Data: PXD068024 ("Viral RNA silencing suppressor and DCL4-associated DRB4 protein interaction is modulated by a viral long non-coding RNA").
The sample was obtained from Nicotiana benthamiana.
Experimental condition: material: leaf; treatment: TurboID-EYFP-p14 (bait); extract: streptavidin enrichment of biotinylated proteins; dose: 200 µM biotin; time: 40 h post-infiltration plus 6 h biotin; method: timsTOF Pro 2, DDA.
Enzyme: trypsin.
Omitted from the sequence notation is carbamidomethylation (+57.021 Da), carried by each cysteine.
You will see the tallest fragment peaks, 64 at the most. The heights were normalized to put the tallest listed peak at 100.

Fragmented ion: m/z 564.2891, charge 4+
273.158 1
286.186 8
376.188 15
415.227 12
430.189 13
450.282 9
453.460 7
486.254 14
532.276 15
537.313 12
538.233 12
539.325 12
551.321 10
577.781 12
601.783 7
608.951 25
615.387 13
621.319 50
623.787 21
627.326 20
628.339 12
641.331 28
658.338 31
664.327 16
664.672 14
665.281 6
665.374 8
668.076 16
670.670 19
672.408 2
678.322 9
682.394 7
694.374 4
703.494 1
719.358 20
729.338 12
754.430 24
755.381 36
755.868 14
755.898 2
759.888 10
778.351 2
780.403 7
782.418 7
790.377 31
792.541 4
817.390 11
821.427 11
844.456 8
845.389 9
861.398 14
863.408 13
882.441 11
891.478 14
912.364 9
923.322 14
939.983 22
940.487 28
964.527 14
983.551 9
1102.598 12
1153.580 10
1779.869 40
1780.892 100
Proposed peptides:
* VFEVSLADLQKDEDQSFRK	probable
Formula: C99H156N26O34
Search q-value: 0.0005
Neutral mass: 2253.127 Da
Peaks accounted for:
273.158 1 unknown
286.186 8 y2-NH3
376.188 15 b3
415.227 12 unknown
430.189 13 unknown
450.282 9 y3
453.460 7 unknown
486.254 14 unknown
532.276 15 unknown
537.313 12 y4
538.233 12 unknown
539.325 12 unknown
551.321 10 unknown
577.781 12 unknown
601.783 7 unknown
608.951 25 unknown
615.387 13 unknown
621.319 50 unknown
623.787 21 unknown
627.326 20 unknown
628.339 12 unknown
641.331 28 unknown
658.338 31 unknown
664.327 16 unknown
664.672 14 unknown
665.281 6 unknown
665.374 8 y5
668.076 16 unknown
670.670 19 unknown
672.408 2 unknown
678.322 9 unknown
682.394 7 unknown
694.374 4 unknown
703.494 1 unknown
719.358 20 unknown
729.338 12 unknown
754.430 24 unknown
755.381 36 unknown
755.868 14 unknown
755.898 2 unknown
759.888 10 unknown
778.351 2 unknown
780.403 7 y6
782.418 7 unknown
790.377 31 unknown
792.541 4 unknown
817.390 11 unknown
821.427 11 unknown
844.456 8 unknown
845.389 9 unknown
861.398 14 unknown
863.408 13 unknown
882.441 11 unknown
891.478 14 unknown
912.364 9 unknown
923.322 14 unknown
939.983 22 y16^2
940.487 28 y16^2 isotope
964.527 14 unknown
983.551 9 unknown
1102.598 12 unknown
1153.580 10 unknown
1779.869 40 y15
1780.892 100 unknown